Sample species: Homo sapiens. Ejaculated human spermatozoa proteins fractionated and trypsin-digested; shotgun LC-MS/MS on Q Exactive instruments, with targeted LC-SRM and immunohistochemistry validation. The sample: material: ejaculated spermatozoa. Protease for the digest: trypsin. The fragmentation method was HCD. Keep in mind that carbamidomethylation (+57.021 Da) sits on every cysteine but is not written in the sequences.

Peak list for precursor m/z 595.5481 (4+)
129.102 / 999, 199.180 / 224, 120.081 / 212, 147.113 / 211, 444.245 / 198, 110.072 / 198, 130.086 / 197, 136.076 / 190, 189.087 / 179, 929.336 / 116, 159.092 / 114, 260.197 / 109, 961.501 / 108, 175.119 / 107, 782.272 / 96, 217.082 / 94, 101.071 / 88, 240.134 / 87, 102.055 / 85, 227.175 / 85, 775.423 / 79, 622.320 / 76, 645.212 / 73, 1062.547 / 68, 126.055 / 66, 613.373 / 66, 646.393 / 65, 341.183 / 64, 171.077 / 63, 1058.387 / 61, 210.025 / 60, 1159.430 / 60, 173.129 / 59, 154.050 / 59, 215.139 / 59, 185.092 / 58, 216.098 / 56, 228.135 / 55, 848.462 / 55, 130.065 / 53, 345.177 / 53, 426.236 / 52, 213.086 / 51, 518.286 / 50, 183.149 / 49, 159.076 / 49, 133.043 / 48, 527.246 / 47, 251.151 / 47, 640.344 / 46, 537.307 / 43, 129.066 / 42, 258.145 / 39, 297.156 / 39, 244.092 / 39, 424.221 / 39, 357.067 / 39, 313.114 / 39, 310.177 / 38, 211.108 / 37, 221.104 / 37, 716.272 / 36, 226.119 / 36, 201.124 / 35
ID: SEKVPDKADSM(ox)LTWEKEELK
Match probability: 0.90
Modified residues: oxidation on M11
Calculated monoisotopic mass: 2378.1675 Da
Explained intensity: 45%
Neutral mass: 2378.163 Da
Residues whose order the peaks leave open: S1-E2, P5-L12, E15-K16
Fragment matches: y1 at 147.11; y2 at 260.20; y4 at 518.29; y6 at 775.42; y7 at 961.50; y8 at 1062.55; b2 at 217.08; b3 at 345.18; b4 at 444.25; y1-H2O at 129.10; y1-NH3 at 130.09; b4-H2O at 426.24; a2 at 189.09; internal-PDK at 341.18; internal-PDKAD at 527.25; imm E at 102.06; imm W at 159.09